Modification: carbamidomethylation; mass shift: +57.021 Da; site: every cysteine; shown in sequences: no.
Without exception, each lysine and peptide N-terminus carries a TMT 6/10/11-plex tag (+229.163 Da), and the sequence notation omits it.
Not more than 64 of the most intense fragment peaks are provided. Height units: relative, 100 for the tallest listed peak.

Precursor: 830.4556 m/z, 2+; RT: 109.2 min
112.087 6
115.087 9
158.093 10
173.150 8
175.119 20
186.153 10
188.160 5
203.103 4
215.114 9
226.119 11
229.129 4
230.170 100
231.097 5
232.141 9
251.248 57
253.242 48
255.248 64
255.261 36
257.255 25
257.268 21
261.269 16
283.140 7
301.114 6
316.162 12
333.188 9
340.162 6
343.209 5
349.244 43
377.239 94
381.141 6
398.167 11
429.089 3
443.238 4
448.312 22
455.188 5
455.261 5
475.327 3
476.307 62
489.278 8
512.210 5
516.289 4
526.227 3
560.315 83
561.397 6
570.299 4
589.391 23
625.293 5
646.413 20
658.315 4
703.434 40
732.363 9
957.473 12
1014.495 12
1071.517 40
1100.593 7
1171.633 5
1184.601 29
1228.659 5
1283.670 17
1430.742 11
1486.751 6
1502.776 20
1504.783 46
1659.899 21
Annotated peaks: [(175.119, "y1 +R"), (232.141, "y2 +G"), (333.188, "y3 +T"), (489.278, "y5 +GV"), (560.315, "y6 +A"), (732.363, "y8 +GD"), (957.473, "y10 +PQ"), (1014.495, "y11 +G"), (1071.517, "y12 +G"), (1184.601, "y13 +I"), (1283.670, "y14 +V"), (377.239, "b1 +F"), (476.307, "b2 +V"), (589.391, "b3 +I"), (646.413, "b4 +G"), (703.434, "b5 +G"), (1100.593, "b9"), (1171.633, "b10 +A"), (1228.659, "b11 +G"), (158.093, "y1-17"), (215.114, "y2-17"), (316.162, "y3-17"), (658.315, "y7-17"), (349.244, "a1"), (448.312, "a2"), (561.397, "a3"), (1659.899, "p"), (226.119, "internal PQ"), (283.140, "internal GPQ"), (301.114, "internal QGD"), (340.162, "internal GGPQ"), (398.167, "internal PQGD"), (526.227, "internal PQGDAG"), (112.087, "imm(R-17)"), (230.170, "cleaved tag")]
Rank 1: FVIGGPQGDAGVTGR (0.99)
PTMs: only the fixed ones
Molecular formula: C70[13C]4H119N20[15N]O22
Mass error: +1.4 ppm
Cleavages seen: 12 of 14
Source protein: S-adenosylmethionine synthase (A0A3Q2E5V5)
Location: 242-256
Organism: Cyprinodon variegatus

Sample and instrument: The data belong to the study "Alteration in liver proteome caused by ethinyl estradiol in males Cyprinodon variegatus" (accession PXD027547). The sample was sourced from Cyprinodon variegatus. Sample conditions: run type: fraction series; material: liver; sex: male; TMT mix: 5 ethinyl estradiol 100 ng/L pools and 5 solvent control (DMSO) pools; time: 7 days exposure. Cleaved with trypsin. The mass spectrometer used for acquisition was LTQ Orbitrap Elite.